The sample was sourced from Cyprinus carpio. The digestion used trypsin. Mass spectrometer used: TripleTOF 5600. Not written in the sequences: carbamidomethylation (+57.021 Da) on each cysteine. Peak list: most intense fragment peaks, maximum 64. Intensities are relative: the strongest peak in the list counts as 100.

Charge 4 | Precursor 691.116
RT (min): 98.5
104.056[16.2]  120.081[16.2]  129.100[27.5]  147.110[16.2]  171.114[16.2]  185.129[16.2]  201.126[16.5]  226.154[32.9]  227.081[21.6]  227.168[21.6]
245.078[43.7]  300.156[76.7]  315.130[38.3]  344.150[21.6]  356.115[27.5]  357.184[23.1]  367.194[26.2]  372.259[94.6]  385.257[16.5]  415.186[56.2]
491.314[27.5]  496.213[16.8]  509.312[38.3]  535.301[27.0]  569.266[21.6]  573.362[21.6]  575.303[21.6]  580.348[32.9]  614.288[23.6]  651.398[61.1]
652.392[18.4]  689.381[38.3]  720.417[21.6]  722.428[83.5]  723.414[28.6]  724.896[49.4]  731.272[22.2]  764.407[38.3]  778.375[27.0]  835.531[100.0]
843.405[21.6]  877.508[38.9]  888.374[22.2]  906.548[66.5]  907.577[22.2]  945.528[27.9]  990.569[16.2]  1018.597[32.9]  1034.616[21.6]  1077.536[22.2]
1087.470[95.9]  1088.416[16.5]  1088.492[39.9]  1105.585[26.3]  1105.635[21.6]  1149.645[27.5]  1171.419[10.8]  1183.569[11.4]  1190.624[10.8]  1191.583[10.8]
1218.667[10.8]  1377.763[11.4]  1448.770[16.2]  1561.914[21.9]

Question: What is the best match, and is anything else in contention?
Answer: LSVGLEDEEDIIADLDQALAAAHPKK
Certainty: 99%

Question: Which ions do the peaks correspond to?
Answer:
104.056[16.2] [?]  120.081[16.2] [?]  129.100[27.5] [y1-18]  147.110[16.2] [y1]  171.114[16.2] [int GL]  185.129[16.2] [int IA]  201.126[16.5] [b2]  226.154[32.9] [int PK]  227.081[21.6] [?]  227.168[21.6] [?]
245.078[43.7] [int ED]  300.156[76.7] [int GLE]  315.130[38.3] [int DQA]  344.150[21.6] [?]  356.115[27.5] [?]  357.184[23.1] [?]  367.194[26.2] [?]  372.259[94.6] [y3]  385.257[16.5] [?]  415.186[56.2] [?]
491.314[27.5] [?]  496.213[16.8] [?]  509.312[38.3] [y4]  535.301[27.0] [?]  569.266[21.6] [?]  573.362[21.6] [?]  575.303[21.6] [?]  580.348[32.9] [y5]  614.288[23.6] [?]  651.398[61.1] [y6]
652.392[18.4] [?]  689.381[38.3] [y13^2+]  720.417[21.6] [?]  722.428[83.5] [y7]  723.414[28.6] [?]  724.896[49.4] [y14^2+]  731.272[22.2] [?]  764.407[38.3] [?]  778.375[27.0] [?]  835.531[100.0] [y8]
843.405[21.6] [b8]  877.508[38.9] [?]  888.374[22.2] [?]  906.548[66.5] [y9]  907.577[22.2] [?]  945.528[27.9] [?]  990.569[16.2] [?]  1018.597[32.9] [?]  1034.616[21.6] [y10]  1077.536[22.2] [?]
1087.470[95.9] [b10]  1088.416[16.5] [?]  1088.492[39.9] [?]  1105.585[26.3] [?]  1105.635[21.6] [?]  1149.645[27.5] [y11]  1171.419[10.8] [?]  1183.569[11.4] [?]  1190.624[10.8] [?]  1191.583[10.8] [?]
1218.667[10.8] [?]  1377.763[11.4] [y13]  1448.770[16.2] [y14]  1561.914[21.9] [?]

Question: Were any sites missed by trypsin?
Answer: missed=1; after K25.